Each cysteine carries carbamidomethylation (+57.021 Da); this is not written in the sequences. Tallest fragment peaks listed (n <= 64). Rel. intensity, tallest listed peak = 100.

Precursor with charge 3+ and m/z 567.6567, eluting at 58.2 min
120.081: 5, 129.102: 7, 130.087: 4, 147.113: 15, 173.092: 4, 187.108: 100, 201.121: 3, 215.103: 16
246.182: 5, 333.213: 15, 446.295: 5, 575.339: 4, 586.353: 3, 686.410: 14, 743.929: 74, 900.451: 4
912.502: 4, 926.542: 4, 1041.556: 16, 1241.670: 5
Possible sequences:
- DVDSIVRDLIEISVK [99%]
Chemical formula: C74H129N19O26; Bond coverage: 9 of 14; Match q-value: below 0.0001
Matched peaks: [(129.102, "y1-H2O"), (130.087, "y1-NH3"), (147.113, "y1"), (187.108, "a2"), (201.121, "internal SI"), (215.103, "b2"), (246.182, "y2"), (333.213, "y3"), (446.295, "y4"), (575.339, "y5"), (586.353, "y10(2+)"), (686.410, "y12(2+)"), (743.929, "y13(2+)"), (900.451, "b8")]

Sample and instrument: Taxon: Burkholderia sp. H5.7(2011). Conditions of this sample: strain: SRS-46; genome: SAMN08567954; material: cells; treatment: untreated (no uranium); dose: 0 µM uranium; time: 1 day; medium: 4 M medium with 0.04% yeast extract. Digestion: trypsin. These spectra were measured on Q Exactive.